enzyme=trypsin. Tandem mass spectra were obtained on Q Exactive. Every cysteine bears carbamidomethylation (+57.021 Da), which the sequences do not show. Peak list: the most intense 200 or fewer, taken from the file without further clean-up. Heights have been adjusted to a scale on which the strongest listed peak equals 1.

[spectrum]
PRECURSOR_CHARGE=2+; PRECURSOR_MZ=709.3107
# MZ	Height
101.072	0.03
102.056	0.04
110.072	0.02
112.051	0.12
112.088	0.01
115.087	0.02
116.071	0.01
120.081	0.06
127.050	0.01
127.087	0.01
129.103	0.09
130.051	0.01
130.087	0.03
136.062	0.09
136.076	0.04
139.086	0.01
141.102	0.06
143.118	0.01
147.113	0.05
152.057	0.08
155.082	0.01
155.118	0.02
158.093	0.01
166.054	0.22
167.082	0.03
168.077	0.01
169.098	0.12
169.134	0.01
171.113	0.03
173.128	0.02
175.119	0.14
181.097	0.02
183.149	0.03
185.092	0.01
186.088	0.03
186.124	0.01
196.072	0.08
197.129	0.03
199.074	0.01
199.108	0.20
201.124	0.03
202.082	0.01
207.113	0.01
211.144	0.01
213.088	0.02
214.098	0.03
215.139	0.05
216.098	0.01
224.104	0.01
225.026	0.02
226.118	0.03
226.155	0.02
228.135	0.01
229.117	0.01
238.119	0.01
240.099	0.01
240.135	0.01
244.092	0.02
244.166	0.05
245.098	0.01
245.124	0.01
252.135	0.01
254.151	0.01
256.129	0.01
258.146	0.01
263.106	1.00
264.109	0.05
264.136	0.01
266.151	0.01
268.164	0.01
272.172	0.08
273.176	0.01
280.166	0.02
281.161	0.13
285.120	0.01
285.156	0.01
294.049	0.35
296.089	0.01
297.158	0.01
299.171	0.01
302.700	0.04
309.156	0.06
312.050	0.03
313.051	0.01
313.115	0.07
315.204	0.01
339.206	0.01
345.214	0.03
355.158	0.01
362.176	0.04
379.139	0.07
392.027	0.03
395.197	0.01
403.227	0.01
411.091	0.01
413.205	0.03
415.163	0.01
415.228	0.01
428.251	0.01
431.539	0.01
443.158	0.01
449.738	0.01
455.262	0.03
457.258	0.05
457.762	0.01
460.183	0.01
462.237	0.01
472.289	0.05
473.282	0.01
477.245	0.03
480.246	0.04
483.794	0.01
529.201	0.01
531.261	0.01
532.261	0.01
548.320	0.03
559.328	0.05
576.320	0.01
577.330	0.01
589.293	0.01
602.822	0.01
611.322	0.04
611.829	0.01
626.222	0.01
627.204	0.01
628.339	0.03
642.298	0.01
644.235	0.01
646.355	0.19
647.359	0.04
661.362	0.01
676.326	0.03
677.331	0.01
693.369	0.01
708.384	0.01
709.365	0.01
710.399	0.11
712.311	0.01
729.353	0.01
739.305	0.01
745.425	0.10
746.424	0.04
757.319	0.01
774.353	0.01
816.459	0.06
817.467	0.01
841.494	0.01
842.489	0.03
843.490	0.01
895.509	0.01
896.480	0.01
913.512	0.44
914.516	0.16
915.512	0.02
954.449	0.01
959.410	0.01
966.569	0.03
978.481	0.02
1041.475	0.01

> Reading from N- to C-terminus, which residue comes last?
That is arginine (R).

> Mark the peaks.
y1+ (175.119) | y4+ (472.289) | y5+ (559.328) | y6+ (646.355) | y7+ (745.425) | y8+ (816.459) | y9+ (913.512) | y9++ (457.258) | b2+ (225.026) | b3+ (392.027) | y1-NH3+ (158.093) | y2-NH3+ (245.124) | y4-NH3+ (455.262) | y6-H2O+ (628.339) | y9-H2O+ (895.509) | y9-NH3+ (896.480) | y11-H3PO4++ (548.320) | b2-H3PO4+ (127.050) | b3-H3PO4+ (294.049) | internal AVS-H2O (240.135) | internal AVS (258.146) | internal PAV (268.164) | imm. R-NH3 (112.088) | y9++ M+1 (457.762) | y6+ M+1 (647.359) | y7+ M+1 (746.424) | y8+ M+1 (817.467) | y9+ M+1 (914.516) | y9+ M+2 (915.512)

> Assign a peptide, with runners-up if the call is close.
S(+79.97)GS(+79.97)LPAVSSPLSR
Estimated confidence: confident

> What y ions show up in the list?
y1, y4, y5, y6, y7, y8 and y9.

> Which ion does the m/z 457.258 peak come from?
The signal at m/z 457.258 is annotated y9++: the last 9 residues (PAVSSPLSR), charge 2+.

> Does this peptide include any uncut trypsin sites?
No, none.

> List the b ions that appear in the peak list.
b2 and b3.